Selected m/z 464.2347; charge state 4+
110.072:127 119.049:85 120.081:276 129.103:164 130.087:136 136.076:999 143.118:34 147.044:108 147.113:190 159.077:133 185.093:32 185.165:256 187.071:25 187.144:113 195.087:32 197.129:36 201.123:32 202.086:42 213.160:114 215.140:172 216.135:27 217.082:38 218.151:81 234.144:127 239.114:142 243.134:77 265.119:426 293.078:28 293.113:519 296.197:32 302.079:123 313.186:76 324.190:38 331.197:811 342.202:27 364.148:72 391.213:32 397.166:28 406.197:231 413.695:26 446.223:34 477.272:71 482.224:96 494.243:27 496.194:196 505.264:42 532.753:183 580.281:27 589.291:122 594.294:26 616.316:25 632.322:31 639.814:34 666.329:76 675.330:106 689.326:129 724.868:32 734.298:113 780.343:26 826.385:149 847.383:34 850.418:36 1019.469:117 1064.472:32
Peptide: YELVATITHHGWDPSK - 99%
PTMs: none
Elemental formula: C85H124N22O25
Monoisotopic mass: 1852.9108 Da
Precursor error: -0.6 ppm
Intensity explained: 79%
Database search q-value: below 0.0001
Order not shown by the fragments: Y1-E2, G11-W12
Labelled peaks:
147.113	y1
234.144	y2
331.197	y3
446.223	y4
689.326	y6
826.385	y7
413.695	y7++
482.224	y8++
532.753	y9++
589.291	y10++
639.814	y11++
675.330	y12++
724.868	y13++
293.113	b2
406.197	b3
505.264	b4
129.103	y1-H2O
130.087	y1-NH3
216.135	y2-H2O
313.186	y3-H2O
580.281	y10-H2O++
666.329	y12-H2O++
265.119	a2
477.272	a4
185.093	internal PS
185.165	internal LV-CO
187.144	internal TI-CO
195.087	internal HG
197.129	internal TI-H2O
213.160	internal LV
215.140	internal TI
239.114	internal TH
243.134	internal EL
324.190	internal ELV-H2O
342.202	internal ELV
496.194	internal HGWD
110.072	imm(H)
136.076	imm(Y)

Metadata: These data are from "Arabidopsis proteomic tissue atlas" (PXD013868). The sample under study is from Arabidopsis thaliana. Sample details: strain: Columbia-0; genotype: wild type. Cleaved with trypsin. Peptides were fragmented with HCD and the spectra were recorded on Q Exactive HF.